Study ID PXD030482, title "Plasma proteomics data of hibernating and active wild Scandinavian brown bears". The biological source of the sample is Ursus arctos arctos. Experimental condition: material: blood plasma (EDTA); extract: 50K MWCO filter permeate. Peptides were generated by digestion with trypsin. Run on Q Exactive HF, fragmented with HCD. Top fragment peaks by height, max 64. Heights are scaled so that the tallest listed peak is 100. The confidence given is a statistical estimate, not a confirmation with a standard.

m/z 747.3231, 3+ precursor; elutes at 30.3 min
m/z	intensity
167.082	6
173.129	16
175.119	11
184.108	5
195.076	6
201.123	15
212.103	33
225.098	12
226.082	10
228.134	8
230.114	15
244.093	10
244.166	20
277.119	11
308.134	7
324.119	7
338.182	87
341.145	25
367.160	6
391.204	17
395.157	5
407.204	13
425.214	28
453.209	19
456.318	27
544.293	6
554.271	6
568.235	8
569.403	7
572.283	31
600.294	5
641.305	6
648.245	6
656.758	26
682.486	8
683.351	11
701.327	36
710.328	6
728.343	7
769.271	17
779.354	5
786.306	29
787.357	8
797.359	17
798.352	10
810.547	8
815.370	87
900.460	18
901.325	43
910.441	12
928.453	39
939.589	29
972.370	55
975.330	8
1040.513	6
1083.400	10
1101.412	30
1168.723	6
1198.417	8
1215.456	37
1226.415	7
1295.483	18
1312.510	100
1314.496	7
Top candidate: HSTVFENLPNEADW[+31.9898]DDYR
Assignment confidence: 0.90
Could also be: none found
Formula: C97H134N26O36 | Mass error: +0.9 ppm | Explained intensity: 76% | Bonds covered: 15 of 17
Peak identities:
173.129 → int. TV-CO
175.119 → y1
184.108 → int. PN-CO
201.123 → int. TV
212.103 → int. PN
225.098 → b2
226.082 → int. EN-H2O
228.134 → int. NL
244.093 → int. EN
277.119 → int. FE
308.134 → b3-H2O
338.182 → y2
341.145 → int. PNE
407.204 → b4-H2O
425.214 → b4
453.209 → y3
554.271 → b5-H2O
568.235 → y4
572.283 → b5
648.245 → y10-NH3++
656.758 → y10++
701.327 → b6
786.306 → y5
797.359 → b7-H2O
815.370 → b7
900.460 → a8
901.325 → y6
910.441 → b8-H2O
928.453 → b8
972.370 → y7
1083.400 → y8-H2O
1101.412 → y8
1215.456 → y9
1295.483 → y10-NH3
1312.510 → y10